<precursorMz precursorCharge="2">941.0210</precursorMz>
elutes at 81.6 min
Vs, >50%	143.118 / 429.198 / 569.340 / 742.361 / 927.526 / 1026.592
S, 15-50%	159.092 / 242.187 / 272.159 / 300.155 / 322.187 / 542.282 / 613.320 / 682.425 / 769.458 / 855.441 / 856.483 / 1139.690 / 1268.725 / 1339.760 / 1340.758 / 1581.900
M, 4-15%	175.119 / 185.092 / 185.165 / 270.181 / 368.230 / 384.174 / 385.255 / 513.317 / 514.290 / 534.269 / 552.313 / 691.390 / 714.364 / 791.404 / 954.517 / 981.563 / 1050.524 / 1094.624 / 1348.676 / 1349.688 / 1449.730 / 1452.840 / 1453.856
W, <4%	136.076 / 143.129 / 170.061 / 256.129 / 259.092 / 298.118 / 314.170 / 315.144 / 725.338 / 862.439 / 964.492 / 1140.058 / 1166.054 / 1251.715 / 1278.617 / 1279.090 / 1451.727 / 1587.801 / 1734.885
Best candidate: (+57.02)-LEEIAELVASSLPSPLR
Match probability: 0.70
Matched peaks:
| m/z | ion |
|---|---|
| 429.198 | b3 |
| 927.526 | y9 |
| 143.118 | a1 |
| 1026.592 | y10 |
| 742.361 | b6 |
| 569.340 | y5 |
| 856.483 | y8 |
| 542.282 | b4 |
| 300.155 | b2 |
| 1340.758 | y13 isotope |
| 1339.760 | y13 |
| 1268.725 | y12 |
| 613.320 | b5 |
| 855.441 | b7 |
| 272.159 | a2 |
| 682.425 | y6 |
| 769.458 | y7 |
| 1452.840 | y14 |
| 175.119 | y1 |
| 185.092 | internal PS |
| 552.313 | y5-NH3 |
| 368.230 | y3-NH3 |
| 954.517 | b8 |
| 385.255 | y3 |
| 714.364 | a6 |
| 514.290 | a4 |
| 259.092 | internal EE |
| 314.170 | internal EIA |

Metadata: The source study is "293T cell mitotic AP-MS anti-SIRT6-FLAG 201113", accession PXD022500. The biological material was derived from Homo sapiens. Sample details: strain: HEK293T; material: cells; treatment: paclitaxel (mitotic arrest); time: mitosis; medium: DMEM with 10% fetal bovine serum; extract: anti-FLAG immunoprecipitation, in-gel digest. The protein sample was treated with trypsin for digestion. Acquisition details: instrument Q Exactive HF, fragmentation HCD.